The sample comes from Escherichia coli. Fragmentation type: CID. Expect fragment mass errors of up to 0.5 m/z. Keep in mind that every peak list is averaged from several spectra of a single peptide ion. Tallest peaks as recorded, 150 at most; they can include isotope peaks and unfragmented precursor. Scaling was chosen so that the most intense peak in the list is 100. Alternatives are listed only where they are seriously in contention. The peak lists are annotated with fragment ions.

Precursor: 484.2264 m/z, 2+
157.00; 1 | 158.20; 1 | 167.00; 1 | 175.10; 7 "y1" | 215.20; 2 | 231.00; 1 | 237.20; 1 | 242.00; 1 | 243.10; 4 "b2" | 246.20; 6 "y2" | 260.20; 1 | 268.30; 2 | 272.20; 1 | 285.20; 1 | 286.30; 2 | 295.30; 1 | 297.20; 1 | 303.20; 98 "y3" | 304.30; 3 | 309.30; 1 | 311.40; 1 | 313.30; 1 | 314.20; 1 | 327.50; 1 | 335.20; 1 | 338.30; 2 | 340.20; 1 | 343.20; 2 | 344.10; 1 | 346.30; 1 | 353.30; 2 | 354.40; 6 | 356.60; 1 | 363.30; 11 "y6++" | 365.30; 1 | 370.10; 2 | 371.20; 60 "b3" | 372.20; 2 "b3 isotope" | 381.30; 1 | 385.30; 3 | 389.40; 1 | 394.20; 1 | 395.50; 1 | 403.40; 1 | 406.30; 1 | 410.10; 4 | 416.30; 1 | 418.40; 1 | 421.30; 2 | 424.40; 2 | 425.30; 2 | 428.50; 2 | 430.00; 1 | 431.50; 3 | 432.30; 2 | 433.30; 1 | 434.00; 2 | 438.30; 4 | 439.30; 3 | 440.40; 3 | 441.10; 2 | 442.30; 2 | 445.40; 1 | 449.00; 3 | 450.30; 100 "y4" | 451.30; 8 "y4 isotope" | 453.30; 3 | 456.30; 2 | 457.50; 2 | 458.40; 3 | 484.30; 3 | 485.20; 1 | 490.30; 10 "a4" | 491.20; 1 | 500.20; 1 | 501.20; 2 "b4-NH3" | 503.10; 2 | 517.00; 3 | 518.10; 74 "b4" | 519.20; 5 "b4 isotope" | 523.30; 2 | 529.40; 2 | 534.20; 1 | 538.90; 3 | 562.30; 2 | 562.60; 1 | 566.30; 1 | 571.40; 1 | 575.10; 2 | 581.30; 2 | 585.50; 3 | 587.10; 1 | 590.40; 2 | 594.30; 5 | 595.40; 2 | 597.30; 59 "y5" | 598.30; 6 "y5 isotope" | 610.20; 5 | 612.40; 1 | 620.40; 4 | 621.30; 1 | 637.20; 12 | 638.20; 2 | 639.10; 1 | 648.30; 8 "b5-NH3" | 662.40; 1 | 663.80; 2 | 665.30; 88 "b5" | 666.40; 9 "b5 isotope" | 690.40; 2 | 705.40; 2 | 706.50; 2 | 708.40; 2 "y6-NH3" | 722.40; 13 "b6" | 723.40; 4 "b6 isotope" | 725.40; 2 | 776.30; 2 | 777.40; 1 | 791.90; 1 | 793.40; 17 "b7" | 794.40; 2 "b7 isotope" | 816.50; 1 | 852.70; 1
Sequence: Q(-17.03)MQFFGAR
Confidence: firm, 99%
Elemental formula: C44H62N12O11S
Theoretical neutral mass: 966.4382 Da
Bonds covered: 6 of 7
Residues whose order the peaks leave open: Q1-M2